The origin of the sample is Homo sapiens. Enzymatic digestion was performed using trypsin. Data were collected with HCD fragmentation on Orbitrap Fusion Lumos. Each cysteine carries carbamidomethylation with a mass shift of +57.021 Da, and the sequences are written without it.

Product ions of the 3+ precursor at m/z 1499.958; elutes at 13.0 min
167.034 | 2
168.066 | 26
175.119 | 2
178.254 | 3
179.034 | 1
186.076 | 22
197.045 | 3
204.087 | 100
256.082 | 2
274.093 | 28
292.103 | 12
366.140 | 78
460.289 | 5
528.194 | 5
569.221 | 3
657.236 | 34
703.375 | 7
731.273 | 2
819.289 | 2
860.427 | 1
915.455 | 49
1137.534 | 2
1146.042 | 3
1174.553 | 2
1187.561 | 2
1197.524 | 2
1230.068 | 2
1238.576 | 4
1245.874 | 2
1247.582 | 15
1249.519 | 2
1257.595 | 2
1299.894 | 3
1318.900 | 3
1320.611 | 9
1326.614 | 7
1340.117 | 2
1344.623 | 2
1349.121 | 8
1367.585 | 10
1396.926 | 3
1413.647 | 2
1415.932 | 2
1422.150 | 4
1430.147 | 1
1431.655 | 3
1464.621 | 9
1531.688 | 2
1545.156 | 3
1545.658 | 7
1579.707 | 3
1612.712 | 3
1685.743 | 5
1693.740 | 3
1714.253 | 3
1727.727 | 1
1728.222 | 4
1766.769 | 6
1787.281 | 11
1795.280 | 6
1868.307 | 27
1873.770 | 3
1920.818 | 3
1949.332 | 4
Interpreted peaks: no ion series assigned
Best hit: unassigned
Precursor neutral mass: 4496.852 Da